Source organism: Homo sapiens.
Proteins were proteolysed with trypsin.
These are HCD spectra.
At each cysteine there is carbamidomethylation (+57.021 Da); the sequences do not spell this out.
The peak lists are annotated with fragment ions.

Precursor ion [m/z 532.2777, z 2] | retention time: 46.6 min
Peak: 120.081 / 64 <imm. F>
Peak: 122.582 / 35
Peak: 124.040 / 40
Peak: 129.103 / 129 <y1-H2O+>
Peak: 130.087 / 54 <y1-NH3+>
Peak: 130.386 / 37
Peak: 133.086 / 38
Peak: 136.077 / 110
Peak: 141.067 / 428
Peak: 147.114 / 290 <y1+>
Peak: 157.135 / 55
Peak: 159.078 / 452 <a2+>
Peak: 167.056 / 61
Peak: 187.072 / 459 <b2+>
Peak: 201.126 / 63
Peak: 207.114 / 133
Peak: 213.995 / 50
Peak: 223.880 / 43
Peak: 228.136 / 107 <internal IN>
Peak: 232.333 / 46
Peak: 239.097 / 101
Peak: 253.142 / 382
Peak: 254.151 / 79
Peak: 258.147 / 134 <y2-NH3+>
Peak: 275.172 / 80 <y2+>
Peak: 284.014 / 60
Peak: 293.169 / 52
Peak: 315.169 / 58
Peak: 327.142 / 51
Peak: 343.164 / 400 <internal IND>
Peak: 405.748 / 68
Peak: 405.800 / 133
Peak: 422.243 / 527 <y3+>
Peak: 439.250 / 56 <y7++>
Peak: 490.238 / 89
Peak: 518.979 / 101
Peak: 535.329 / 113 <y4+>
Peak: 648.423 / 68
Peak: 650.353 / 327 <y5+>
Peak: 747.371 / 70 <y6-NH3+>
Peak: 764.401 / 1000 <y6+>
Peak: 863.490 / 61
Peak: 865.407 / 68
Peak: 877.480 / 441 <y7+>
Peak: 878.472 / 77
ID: GQ[Deamidated]INDIFQK
How sure: 99%
Other candidates: nothing close
Protein match: Angiopoietin-related protein 3 (ANGPTL3, Q9Y5C1)
Order not fixed by the main ion series: G1-Q2